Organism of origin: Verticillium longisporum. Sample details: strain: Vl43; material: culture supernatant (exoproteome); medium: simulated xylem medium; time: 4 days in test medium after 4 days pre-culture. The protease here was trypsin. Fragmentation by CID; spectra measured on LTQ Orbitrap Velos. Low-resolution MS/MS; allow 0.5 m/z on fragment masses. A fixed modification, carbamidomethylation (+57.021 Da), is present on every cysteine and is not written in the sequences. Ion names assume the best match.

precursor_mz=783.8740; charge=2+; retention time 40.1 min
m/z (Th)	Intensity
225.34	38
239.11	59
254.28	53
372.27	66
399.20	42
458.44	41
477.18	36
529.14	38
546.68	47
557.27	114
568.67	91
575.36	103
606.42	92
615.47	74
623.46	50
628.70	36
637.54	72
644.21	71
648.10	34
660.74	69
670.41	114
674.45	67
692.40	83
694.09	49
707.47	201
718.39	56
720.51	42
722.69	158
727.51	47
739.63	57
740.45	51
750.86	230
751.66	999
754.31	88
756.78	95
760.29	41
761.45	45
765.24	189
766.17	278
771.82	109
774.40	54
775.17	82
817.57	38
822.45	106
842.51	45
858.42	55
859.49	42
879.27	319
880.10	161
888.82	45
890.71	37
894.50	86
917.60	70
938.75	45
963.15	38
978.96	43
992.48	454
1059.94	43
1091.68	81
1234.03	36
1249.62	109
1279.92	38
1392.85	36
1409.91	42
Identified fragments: 606.42: y5; 707.47: y6; 822.45: y7; 879.27: y8; 992.48: y9; 1091.68: y10; 1249.62: y12; 718.39: y13++; 575.36: b5; 1392.85: b13; 557.27: b5-H2O; 670.41: b6-H2O; 727.51: b7-H2O; 842.51: b8-H2O; 775.17: precursor-H2O++; 880.10: y8 13C
Likeliest peptide: MWGTVIGDTNM(ox)VAR
Chance of being right: 99%
Not ruled out: none in contention
Mods: oxidation on M11
Molecular formula: C66H107N19O21S2
Calculated monoisotopic mass: 1565.7330 Da
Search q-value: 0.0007
Precursor neutral mass: 1565.733 Da
Residues whose order the peaks leave open: G3-T4, N10-A13